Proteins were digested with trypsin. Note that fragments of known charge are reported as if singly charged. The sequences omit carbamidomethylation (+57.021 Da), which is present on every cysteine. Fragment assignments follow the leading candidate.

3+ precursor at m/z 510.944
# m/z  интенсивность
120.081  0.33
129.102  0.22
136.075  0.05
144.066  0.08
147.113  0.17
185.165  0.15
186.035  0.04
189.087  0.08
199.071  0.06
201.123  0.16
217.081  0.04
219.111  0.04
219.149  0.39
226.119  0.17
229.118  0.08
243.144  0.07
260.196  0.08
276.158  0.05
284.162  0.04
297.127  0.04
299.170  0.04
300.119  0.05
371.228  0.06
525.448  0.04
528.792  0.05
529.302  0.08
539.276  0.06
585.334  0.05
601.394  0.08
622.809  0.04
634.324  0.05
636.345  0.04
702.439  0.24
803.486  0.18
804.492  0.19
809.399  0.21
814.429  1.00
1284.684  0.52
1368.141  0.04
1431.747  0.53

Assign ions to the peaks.
147.113 [y1] | 276.158 [y2] | 814.429 [y8] | 528.792 [y10^2] | 585.334 [y11^2] | 1284.684 [y12] | 1431.747 [y13] | 129.102 [y1-H2O] | 371.228 [y3-H2O] | 634.324 [y12-NH3^2] | 219.149 [a2] | 201.123 [int DL-CO] | 229.118 [int DL] | 243.144 [int NK] | 120.081 [immonium F]

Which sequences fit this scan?
VFDLNKPEAGALEK
Probability: 0.99

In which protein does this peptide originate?
Serine-threonine kinase receptor-associated protein (LOC118264082, A0A2H1VA67, Spodoptera frugiperda), residues 127 to 140 (shared; other genes: 1).